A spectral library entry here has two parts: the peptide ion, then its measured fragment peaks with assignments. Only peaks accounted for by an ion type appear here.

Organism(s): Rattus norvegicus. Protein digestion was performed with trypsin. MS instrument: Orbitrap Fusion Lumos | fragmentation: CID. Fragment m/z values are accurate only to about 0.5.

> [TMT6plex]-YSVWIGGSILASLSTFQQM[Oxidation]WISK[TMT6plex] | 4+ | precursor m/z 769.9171
376.31  15 <y1>;
462.34  6 <b2-H2O>;
463.30  100 <y2>;
464.22  15 <y2 M+1>;
519.45  9 <y6^2>;
576.39  27 <y3>;
583.51  9 <y7^2>;
657.10  20 <y8^2>;
688.98  26 <b11^2>;
707.52  21 <y9^2>;
732.58  16 <b12^2>;
751.08  38 <y10^2>;
780.22  36 <b13-H2O^2>;
789.13  11 <b13^2>;
807.62  10 <y11^2>;
832.76  32 <b14^2>;
878.44  5 <b5>;
886.63  11 <y13^2>;
943.17  11 <y14^2>;
947.75  39 <b16-H2O^2>;
1084.83  9 <b18^2>;
1158.41  25 <b19^2>
Conf.: 99%

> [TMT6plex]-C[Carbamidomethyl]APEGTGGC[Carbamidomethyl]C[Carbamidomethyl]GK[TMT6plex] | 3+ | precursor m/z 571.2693
297.21  13 <y3^2>;
376.37  29 <y1>;
405.61  20 <y5^2>;
433.29  60 <y2>;
442.63  24 <b7-H2O^2>;
461.31  19 <b2>;
480.47  24 <b8^2>;
484.86  19 <y7^2>;
513.40  23 <y8^2>;
530.36  9 <a3>;
551.42  51 <b9-H2O^2>;
565.28  100 <precursor-H2O^3>;
593.25  65 <y3>;
640.35  20 <b10^2>;
687.32  13 <b4>;
845.42  29 <b6>;
902.48  12 <b7>;
959.41  16 <b8>;
1119.45  9 <b9>
Conf.: 99%

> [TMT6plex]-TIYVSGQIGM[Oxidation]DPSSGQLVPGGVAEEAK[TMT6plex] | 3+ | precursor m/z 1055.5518
544.12  29 <y9^2>;
705.37  5 <y4>;
706.48  9 <b4>;
707.45  3 <b4 M+1>;
776.39  5 <y5>;
793.53  5 <b5>;
878.23  6 <y16^2>;
978.63  6 <b7>;
979.56  4 <b7 M+1>;
990.86  41 <b17^2>;
1037.92  12 <y19^2>;
1040.43  72 <b18^2>;
1086.64  100 <y9>;
1087.64  76 <y9 M+1>;
1091.70  20 <b8>;
1092.75  13 <b8 M+1>;
1148.77  6 <b9>;
1185.82  7 <y10>;
1295.78  9 <b10>;
1296.73  8 <b10 M+1>;
1410.75  8 <b11>;
1411.88  6 <b11 M+1>
Conf.: 99%

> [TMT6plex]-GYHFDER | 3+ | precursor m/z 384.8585
110.10  4 <H immonium>;
120.08  8 <F immonium>;
175.12  8 <y1>;
294.24  53 <b3^2>;
304.19  65 <y2>;
352.33  8 <y5^2>;
378.93  15 <precursor-H2O^3>;
419.21  25 <y3>;
420.17  4 <y3 M+1>;
425.33  100 <b5^2>;
450.25  47 <b2>;
451.29  7 <b2 M+1>;
489.83  10 <b6^2>;
566.23  44 <y4>;
567.21  9 <y4 M+1>;
587.25  19 <b3>;
588.25  4 <b3 M+1>
Conf.: 99%

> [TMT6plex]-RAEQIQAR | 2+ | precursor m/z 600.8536
386.40  5 <b1>;
478.38  14 <b6^2>;
513.81  18 <b7^2>;
586.22  15 <b3>;
592.28  100 <precursor-H2O^2>;
615.35  8 <y5>;
714.38  4 <b4>;
815.46  13 <y7>;
955.57  4 <b6>;
1026.62  16 <b7>;
1027.53  3 <b7 M+1>
Conf.: 95%